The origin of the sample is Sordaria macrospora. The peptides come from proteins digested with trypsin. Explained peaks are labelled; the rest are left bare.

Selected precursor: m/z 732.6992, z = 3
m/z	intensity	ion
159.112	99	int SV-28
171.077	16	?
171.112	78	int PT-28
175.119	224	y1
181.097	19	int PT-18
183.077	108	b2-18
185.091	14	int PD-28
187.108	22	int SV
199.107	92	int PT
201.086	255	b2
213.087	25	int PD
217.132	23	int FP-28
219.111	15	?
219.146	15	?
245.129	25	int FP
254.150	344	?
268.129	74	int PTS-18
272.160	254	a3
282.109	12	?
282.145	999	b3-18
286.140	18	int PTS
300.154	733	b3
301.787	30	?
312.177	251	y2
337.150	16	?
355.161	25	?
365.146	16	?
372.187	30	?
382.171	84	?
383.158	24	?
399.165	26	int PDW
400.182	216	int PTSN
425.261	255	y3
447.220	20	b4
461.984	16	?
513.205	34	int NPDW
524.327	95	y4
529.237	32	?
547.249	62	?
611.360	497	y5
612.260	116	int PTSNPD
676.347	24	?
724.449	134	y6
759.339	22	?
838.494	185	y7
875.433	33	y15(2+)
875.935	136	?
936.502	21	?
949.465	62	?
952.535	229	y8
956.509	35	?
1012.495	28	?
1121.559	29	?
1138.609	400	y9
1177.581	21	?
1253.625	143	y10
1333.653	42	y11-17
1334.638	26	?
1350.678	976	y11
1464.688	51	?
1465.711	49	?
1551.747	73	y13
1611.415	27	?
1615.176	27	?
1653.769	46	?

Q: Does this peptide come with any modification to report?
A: Yes; acetylation on the N-terminus.

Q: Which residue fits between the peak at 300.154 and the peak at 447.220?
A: Subtraction gives 147.066, which matches the residue mass of phenylalanine (F) (147.068).

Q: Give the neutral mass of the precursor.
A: (m/z − 1.00728) × 3 = 2195.076 Da.

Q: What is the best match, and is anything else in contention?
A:
1. [+42.0106]-ASVFPTSNPDWNNLSVIHR: 99%

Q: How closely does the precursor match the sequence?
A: Calculated m/z: 732.6993; error: -0.1 ppm.